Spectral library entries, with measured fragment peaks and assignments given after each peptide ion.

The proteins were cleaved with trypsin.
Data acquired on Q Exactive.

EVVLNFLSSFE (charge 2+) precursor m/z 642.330
295.129 : 100.0 "y2"
201.123 : 86.3 "a2"
207.113 : 82.9
684.372 : 80.2 "b6-H2O"
375.202 : 75.9 "int. LNF"
229.118 : 59.0 "b2"
228.134 : 40.6
183.113 : 37.4
310.176 : 34.8 "b3-H2O"
328.184 : 33.9 "b3"
327.203 : 32.9 "int. VLN"
262.119 : 32.9
702.387 : 31.4 "b6"
330.181 : 30.3
235.107 : 22.9
234.124 : 21.0
304.131 : 21.0
211.108 : 20.6 "b2-H2O"
443.266 : 18.5
282.182 : 18.1
474.271 : 17.8 "int. VLNF"
233.165 : 17.7
213.160 : 17.3
358.175 : 16.6
490.230 : 16.0
423.260 : 15.6 "b4-H2O"
277.119 : 15.6 "y2-H2O"
603.315 : 15.5
555.314 : 14.8 "b5"
703.373 : 14.6
185.165 : 14.3
586.295 : 13.0
445.208 : 12.9
537.304 : 12.3 "b5-H2O"
657.359 : 12.1
558.297 : 11.6
487.221 : 10.9
538.293 : 10.6
270.145 : 9.8
417.213 : 9.4
411.225 : 9.4
261.159 : 9.1
510.292 : 9.0
471.262 : 8.8
429.248 : 8.2
395.265 : 8.1
473.201 : 7.5
544.276 : 7.2
439.220 : 6.9
397.208 : 6.9
156.102 : 6.7
342.203 : 6.6
385.174 : 6.6
441.270 : 6.6 "b4"
542.332 : 6.5
303.171 : 6.2
391.160 : 6.0
217.098 : 5.6
199.143 : 5.5
189.102 : 5.4
162.092 : 5.3
913.483 : 5.0
444.219 : 4.7
589.297 : 4.2
Estimated confidence: almost certain